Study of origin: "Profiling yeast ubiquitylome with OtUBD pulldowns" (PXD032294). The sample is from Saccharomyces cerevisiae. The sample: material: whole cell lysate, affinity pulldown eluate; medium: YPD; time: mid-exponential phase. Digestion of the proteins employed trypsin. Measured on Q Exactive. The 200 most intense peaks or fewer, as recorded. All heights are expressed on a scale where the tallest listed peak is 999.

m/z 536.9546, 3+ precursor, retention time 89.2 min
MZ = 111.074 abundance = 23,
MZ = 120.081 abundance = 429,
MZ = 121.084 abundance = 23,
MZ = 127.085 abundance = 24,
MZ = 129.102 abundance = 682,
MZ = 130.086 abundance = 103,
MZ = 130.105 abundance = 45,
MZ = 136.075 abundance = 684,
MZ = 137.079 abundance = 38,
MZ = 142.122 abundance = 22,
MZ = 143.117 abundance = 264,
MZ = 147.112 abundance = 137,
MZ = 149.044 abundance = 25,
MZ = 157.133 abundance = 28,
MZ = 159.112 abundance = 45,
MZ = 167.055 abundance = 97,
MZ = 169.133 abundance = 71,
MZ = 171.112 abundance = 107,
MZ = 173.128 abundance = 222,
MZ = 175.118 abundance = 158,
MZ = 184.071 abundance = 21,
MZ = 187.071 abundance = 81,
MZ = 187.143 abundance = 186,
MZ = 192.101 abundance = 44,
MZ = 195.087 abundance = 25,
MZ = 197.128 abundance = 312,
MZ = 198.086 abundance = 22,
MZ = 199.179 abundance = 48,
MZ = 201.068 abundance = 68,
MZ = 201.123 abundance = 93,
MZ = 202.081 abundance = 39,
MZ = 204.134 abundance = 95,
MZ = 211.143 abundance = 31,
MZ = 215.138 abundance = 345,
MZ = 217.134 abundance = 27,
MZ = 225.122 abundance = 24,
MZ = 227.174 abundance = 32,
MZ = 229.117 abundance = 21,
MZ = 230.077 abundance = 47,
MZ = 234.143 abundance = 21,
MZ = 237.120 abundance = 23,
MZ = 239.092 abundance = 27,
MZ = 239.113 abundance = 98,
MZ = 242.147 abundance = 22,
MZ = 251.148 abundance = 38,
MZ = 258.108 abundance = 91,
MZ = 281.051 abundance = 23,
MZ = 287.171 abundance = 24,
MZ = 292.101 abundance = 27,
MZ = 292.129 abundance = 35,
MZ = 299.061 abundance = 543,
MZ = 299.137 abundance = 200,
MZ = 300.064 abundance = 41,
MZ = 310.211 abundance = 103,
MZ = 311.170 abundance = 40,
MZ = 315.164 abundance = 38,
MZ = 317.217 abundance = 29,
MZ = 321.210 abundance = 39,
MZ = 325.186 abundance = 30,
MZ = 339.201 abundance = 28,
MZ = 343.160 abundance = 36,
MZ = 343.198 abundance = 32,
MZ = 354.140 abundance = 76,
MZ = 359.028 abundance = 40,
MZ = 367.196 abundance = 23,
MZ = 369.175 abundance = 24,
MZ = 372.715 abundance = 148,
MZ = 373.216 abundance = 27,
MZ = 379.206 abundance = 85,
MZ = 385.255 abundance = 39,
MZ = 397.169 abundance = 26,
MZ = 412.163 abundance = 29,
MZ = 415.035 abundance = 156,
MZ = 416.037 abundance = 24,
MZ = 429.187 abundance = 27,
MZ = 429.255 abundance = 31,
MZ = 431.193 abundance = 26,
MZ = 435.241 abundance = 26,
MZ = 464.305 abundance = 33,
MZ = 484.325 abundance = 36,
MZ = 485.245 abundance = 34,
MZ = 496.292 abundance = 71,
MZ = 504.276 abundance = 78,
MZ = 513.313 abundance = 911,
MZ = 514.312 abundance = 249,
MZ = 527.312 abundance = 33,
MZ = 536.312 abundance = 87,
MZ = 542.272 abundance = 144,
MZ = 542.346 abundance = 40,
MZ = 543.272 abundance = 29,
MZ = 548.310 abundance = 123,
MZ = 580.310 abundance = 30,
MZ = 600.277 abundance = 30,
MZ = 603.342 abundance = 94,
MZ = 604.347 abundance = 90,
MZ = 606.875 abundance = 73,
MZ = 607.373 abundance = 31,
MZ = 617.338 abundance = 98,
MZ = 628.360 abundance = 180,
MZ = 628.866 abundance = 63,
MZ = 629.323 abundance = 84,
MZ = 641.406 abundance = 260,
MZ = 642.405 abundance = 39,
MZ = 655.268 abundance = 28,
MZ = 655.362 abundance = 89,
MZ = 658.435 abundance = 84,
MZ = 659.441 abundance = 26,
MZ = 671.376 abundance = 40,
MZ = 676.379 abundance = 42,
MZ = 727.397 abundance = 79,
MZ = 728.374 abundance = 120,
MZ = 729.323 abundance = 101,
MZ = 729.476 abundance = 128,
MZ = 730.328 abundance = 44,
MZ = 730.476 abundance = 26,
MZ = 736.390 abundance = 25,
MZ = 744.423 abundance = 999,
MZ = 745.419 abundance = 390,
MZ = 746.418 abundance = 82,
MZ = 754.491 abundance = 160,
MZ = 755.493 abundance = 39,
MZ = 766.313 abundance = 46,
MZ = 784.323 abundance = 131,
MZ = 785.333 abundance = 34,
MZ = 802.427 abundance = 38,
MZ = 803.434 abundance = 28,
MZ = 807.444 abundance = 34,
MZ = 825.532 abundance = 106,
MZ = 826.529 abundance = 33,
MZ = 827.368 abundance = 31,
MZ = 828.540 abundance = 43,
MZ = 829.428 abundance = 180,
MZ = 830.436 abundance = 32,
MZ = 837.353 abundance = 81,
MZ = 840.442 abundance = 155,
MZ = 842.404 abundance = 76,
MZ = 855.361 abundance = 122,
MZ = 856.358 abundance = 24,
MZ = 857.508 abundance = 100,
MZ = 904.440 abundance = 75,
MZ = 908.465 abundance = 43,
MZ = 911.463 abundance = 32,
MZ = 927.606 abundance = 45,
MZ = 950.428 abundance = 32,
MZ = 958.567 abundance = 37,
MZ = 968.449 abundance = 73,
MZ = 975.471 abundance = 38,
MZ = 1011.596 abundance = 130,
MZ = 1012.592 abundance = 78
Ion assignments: 513.313 is y4, 120.081 is Imm-F, 641.406 is y5, 514.312 is y4 iso1, 628.360 is y11²⁺, 754.491 is y6, 175.118 is y1, 784.323 is b7, 1011.596 is y9, 855.361 is b8, 825.532 is y7, 239.113 is b2, 258.108 is GEA internal, 837.353 is b8-H2O, 727.397 is y13-H2O²⁺, 1012.592 is y9 iso1, 354.140 is b3, 968.449 is b9, 628.866 is y11²⁺ iso1, 766.313 is b7-H2O, 755.493 is y6 iso1, 321.210 is y5²⁺, 642.405 is y5 iso1, 785.333 is b7 iso1, 826.529 is y7 iso1, 950.428 is b9-H2O, 827.368 is a8, 339.201 is PIQ internal, 431.193 is PFGE internal, 736.390 is y13²⁺, 856.358 is b8 iso1, 121.084 is Imm-F iso1
Candidates:
  HTDPFGEALKPIQR [99%]
Calculated monoisotopic mass: 1607.8420 Da | Precursor mass error: -0.0 ppm | Cleavages seen: 9 of 13 | Measured neutral mass: 1607.842 Da | Order not shown by the fragments: P4-F5, G6-E7, P11-Q13